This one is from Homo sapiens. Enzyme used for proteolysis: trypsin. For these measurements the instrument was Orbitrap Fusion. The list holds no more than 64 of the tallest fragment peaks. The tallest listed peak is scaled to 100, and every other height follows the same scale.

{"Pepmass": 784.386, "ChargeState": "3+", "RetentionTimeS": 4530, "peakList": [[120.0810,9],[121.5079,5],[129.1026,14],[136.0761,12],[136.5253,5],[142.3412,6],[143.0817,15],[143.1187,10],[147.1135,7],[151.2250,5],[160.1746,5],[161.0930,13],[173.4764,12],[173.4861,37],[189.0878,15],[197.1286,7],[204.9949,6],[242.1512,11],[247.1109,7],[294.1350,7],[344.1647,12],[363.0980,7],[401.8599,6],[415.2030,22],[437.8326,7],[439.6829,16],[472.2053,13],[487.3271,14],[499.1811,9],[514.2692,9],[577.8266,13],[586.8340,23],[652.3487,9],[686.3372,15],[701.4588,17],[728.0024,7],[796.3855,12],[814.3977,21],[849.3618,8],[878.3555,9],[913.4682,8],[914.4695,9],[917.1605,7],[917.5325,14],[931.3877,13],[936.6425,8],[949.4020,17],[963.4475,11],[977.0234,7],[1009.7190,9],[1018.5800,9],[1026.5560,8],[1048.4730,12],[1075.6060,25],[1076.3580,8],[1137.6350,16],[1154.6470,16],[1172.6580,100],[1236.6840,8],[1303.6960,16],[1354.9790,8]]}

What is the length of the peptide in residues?
Peptide length = 23 residues.

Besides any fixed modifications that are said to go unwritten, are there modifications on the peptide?
Modified: yes (oxidation on M9).

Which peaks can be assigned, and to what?
1172.66: y11+, 1075.61: y10+, 586.83: y11++, 415.20: int(PVM[+15.9949]A), 701.46: y6+, 949.40: b10+, 1303.70: y12+, 1154.65: y11-H2O+, 189.09: b2+, 129.10: y1-H2O+, 917.53: y8+, 487.33: y4+, 931.39: b10-H2O+, 577.83: y11-H2O++, 161.09: a2+, 472.21: int(PGTTD), 1048.47: b11+, 344.16: int(PVM[+15.9949]), 242.15: int(IQ), 1018.58: y9+, 652.35: y12++, 514.27: int(PVM[+15.9949]AV), 878.36: b9+, 247.11: int(VM[+15.9949]), 197.13: int(PV), 147.11: y1+

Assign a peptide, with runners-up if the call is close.
STSDGSPVM[+15.9949]AVMPGTTDTIQVLK, very strong

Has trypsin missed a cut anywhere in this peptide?
The peptide contains none.

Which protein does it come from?
Endoribonuclease Dicer (DICER1, Q9UPY3), residues 1250 to 1272.